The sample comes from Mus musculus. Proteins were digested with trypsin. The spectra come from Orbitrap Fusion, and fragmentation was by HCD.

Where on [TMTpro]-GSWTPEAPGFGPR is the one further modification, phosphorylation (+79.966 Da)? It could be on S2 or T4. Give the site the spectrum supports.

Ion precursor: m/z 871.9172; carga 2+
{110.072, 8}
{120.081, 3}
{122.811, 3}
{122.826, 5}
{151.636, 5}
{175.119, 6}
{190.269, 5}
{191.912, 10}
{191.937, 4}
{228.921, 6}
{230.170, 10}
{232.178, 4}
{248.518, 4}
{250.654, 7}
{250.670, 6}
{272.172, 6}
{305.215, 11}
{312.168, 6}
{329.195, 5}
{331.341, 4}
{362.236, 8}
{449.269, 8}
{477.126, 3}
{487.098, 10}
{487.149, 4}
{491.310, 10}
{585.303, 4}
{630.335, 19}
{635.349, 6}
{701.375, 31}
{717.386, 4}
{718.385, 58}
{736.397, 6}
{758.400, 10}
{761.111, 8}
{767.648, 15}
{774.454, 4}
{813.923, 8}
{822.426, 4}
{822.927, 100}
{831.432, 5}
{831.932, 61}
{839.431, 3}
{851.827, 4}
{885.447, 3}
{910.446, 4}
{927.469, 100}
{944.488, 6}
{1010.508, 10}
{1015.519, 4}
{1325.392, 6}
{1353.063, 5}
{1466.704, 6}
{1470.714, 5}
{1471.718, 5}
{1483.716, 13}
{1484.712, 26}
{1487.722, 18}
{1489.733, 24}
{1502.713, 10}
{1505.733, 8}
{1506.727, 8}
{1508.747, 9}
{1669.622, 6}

Modification at T4 explains b2 at 449.269 and b3 at 635.349; modification at S2 does not. [TMTpro]-GSWT[Phospho]PEAPGFGPR, modified at T4.

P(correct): 0.99
Marked peaks:
822.927,p-H3PO4 2+
927.469,y9
718.385,b4-H3PO4
701.375,y7
630.335,y6
305.215,cleaved tag
1010.508,y10-H3PO4
362.236,b1
449.269,b2
175.119,y1
635.349,b3
312.168,y3-NH3
944.488,b6-H3PO4
272.172,y2
329.195,y3
1015.519,b7-H3PO4
910.446,y9-NH3
120.081,Imm-F